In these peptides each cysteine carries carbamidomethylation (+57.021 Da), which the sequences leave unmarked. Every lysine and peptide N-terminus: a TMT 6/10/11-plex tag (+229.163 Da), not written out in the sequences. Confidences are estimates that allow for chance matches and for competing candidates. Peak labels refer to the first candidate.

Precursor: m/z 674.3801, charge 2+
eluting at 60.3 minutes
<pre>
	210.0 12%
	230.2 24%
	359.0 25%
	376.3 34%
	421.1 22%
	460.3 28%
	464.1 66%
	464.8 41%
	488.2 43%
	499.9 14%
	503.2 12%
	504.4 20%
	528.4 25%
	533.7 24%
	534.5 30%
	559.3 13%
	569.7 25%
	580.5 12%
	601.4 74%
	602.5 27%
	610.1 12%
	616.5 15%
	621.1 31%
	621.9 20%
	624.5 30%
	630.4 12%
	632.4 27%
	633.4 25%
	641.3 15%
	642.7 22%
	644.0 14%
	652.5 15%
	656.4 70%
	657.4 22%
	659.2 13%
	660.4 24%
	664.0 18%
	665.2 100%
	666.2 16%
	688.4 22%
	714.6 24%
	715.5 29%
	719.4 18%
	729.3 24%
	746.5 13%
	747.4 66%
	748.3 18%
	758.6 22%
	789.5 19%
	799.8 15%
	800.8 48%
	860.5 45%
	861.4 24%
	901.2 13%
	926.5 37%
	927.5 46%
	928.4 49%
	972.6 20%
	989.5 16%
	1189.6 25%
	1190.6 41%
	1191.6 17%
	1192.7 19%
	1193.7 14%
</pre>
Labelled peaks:
prec-H2O++: 665.2
y4: 601.4
b5: 747.4
y7: 860.5
b2: 488.2
y1: 376.3
a2: 460.3
a4: 632.4
y4 13C: 602.5
y7 13C: 861.4
b4: 660.4
b5-H2O: 729.3
y5: 688.4
y3: 504.4
y6: 789.5
a5: 719.4
b5 13C: 748.3
y8: 989.5
b3: 559.3
Leading candidate: EEATSPGAK, 99%
Chemical formula: C52[13C]8H100N12[15N]2O20; Mass error: +0.7 ppm; Share of listed intensity explained: 37%; Cleavages seen: 7 of 8; From protein: Transcription factor 20 (TCF20, Q9UGU0); Protein positions: 579-587

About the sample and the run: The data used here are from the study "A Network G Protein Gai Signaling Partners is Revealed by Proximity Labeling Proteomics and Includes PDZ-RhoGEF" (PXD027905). Organism: Homo sapiens. Cleaved with trypsin. The instrument in this experiment was Orbitrap Fusion; ions were fragmented by CID. The fragment scans are low resolution (about ±0.5 m/z).